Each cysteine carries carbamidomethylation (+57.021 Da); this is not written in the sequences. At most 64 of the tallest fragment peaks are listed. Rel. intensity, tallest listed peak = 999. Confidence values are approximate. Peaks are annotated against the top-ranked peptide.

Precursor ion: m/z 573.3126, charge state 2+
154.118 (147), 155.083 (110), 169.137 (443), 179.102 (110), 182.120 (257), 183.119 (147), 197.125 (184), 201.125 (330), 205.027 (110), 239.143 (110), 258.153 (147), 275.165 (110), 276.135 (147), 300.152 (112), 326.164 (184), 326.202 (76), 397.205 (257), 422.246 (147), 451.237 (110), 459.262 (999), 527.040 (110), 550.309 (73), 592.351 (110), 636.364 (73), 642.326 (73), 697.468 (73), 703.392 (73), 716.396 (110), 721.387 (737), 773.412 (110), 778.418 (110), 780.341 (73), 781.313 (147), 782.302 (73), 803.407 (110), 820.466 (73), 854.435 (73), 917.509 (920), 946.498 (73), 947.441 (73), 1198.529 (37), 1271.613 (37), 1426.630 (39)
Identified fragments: y3 +FQK 422.246 | y5 +AV 592.351 | y6 +E 721.387 | y7 +V 820.466 | y8 +P 917.509 | y8++ 459.262 | y6-H2O 703.392 | a2 201.125 | FQ internal 276.135
Sequence: EVPVEAVFQK
Estimated probability: 98%
Close rivals: nothing close
Modifications: none | Chemical formula: C53H84N12O16 | Calculated monoisotopic mass: 1144.6128 Da | Precursor mass error: -1.9 ppm | Cleavages seen: 5 of 9 | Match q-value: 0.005 | Precursor neutral mass: 1144.611 Da

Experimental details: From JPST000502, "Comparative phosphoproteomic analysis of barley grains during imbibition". Sample details: organism: Hordeum vulgare; strain: Golden Promise; material: embryo; extract: phosphopeptide enrichment (HAMMOC, titania). For digestion, trypsin was used. Mass spectrometer: TripleTOF 5600.